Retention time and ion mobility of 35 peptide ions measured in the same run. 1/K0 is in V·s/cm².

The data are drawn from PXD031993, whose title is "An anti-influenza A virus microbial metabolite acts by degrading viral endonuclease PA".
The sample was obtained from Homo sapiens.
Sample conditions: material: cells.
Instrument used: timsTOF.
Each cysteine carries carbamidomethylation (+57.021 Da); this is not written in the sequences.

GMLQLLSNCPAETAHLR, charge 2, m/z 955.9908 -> 1/K0 1.199, RT 59.0 min
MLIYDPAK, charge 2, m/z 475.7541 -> 1/K0 0.841, RT 40.0 min
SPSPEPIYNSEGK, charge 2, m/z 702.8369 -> 1/K0 0.969, RT 21.2 min
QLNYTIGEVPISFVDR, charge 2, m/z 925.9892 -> 1/K0 1.149, RT 77.5 min
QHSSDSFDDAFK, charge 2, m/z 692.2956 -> 1/K0 0.991, RT 25.0 min
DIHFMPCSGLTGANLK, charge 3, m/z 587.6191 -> 1/K0 0.840, RT 55.9 min
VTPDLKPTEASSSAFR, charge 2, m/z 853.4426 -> 1/K0 1.087, RT 31.9 min
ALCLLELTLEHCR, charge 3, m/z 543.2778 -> 1/K0 0.868, RT 67.8 min
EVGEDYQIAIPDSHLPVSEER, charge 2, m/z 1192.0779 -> 1/K0 1.316, RT 56.1 min
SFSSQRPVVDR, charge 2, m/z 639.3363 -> 1/K0 0.952, RT 13.9 min
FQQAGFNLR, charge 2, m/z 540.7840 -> 1/K0 0.877, RT 36.6 min
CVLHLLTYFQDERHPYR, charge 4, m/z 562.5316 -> 1/K0 0.836, RT 55.8 min
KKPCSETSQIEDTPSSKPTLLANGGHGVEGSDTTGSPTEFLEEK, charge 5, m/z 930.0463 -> 1/K0 1.108, RT 45.9 min
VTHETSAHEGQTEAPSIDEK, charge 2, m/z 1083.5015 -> 1/K0 1.231, RT 9.9 min
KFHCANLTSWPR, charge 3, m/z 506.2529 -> 1/K0 0.791, RT 28.3 min
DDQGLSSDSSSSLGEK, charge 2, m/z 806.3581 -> 1/K0 1.064, RT 17.9 min
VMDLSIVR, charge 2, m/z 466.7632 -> 1/K0 0.827, RT 47.5 min
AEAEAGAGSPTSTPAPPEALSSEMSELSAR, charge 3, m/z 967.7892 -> 1/K0 1.035, RT 63.8 min
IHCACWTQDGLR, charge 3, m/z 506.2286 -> 1/K0 0.775, RT 27.1 min
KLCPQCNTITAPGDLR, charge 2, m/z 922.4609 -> 1/K0 1.145, RT 31.4 min
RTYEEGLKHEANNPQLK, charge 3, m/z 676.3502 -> 1/K0 0.907, RT 12.6 min
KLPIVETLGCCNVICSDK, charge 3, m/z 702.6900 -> 1/K0 0.888, RT 55.0 min
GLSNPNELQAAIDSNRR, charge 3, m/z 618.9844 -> 1/K0 0.922, RT 38.7 min
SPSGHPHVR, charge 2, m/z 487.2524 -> 1/K0 0.824, RT 5.9 min
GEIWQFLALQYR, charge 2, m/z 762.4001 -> 1/K0 1.011, RT 83.8 min
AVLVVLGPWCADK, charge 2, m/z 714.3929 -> 1/K0 1.014, RT 74.5 min
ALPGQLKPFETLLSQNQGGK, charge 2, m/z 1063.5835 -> 1/K0 1.301, RT 66.6 min
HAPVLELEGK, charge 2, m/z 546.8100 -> 1/K0 0.907, RT 25.8 min
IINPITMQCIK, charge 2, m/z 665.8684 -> 1/K0 0.988, RT 56.3 min
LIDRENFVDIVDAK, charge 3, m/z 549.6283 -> 1/K0 0.842, RT 54.0 min
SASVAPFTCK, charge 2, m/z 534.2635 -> 1/K0 0.854, RT 25.3 min
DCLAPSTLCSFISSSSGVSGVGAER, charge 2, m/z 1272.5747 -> 1/K0 1.329, RT 75.6 min
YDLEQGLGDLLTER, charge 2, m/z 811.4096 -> 1/K0 1.087, RT 79.1 min
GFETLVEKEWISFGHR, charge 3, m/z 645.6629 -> 1/K0 0.892, RT 72.9 min
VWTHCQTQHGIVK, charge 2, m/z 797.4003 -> 1/K0 1.077, RT 11.0 min